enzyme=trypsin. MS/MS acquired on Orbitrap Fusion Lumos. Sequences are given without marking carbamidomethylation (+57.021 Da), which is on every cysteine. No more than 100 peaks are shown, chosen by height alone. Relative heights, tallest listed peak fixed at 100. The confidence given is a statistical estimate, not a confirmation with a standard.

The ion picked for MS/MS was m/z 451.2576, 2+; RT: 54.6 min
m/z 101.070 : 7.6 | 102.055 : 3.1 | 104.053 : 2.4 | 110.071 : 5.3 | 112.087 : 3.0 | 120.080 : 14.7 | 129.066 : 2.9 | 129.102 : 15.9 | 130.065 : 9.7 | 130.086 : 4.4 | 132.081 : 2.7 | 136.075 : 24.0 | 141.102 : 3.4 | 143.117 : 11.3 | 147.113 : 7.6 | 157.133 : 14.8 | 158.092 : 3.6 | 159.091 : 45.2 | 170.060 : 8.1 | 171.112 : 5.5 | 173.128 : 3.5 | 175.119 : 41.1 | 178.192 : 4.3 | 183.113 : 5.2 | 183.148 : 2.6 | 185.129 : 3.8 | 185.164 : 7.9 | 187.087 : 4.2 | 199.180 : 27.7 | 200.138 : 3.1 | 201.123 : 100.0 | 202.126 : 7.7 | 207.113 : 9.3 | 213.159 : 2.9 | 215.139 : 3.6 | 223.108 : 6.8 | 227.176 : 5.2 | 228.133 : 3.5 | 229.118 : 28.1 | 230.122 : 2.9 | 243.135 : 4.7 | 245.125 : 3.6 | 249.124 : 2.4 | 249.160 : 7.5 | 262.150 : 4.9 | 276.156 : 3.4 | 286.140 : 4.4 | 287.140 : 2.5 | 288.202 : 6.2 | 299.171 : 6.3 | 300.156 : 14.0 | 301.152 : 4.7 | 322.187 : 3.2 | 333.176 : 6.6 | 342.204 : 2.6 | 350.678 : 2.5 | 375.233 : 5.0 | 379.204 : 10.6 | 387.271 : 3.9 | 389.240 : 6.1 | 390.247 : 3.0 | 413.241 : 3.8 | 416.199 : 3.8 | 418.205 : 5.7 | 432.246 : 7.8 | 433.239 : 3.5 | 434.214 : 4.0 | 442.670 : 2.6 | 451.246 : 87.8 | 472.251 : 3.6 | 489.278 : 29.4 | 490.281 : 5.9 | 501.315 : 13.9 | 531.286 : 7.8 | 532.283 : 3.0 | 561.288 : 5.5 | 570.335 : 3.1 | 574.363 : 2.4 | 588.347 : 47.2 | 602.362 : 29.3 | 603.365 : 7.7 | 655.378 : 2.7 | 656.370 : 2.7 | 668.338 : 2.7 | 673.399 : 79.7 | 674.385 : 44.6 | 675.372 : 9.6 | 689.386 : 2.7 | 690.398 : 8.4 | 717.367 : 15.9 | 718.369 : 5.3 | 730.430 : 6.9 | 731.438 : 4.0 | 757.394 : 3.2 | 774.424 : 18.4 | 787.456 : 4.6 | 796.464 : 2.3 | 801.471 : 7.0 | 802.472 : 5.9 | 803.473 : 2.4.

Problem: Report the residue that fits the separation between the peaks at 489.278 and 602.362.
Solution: They sit 113.084 apart, and that matches leucine or isoleucine (L/I) (residue mass 113.084).

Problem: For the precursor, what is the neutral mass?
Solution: Neutral mass: 900.501 Da; formula: (m/z − 1.00728) × 2.

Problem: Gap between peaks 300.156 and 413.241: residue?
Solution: Peak-to-peak difference 113.085; matches leucine or isoleucine (L/I), residue mass 113.084.

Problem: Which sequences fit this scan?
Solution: DIAINISR
Probability: 99%

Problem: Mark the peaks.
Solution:
  112.087 imm. R-NH3
  158.092 y1-NH3
  175.119 y1
  201.123 a2
  202.126 a2 M+1
  229.118 b2
  230.122 b2 M+1
  245.125 y2-NH3
  262.150 y2
  299.171 int(AIN)
  300.156 b3
  375.233 y3
  413.241 b4
  472.251 y4-NH3
  489.278 y4
  490.281 y4 M+1
  602.362 y5
  603.365 y5 M+1
  656.370 y6-NH3
  673.399 y6

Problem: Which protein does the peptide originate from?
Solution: Biogenesis of lysosome-related organelles complex 1 subunit 2 (BLOC1S2, Q6QNY1), residues 82 to 89.

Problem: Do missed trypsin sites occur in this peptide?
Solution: No missed sites.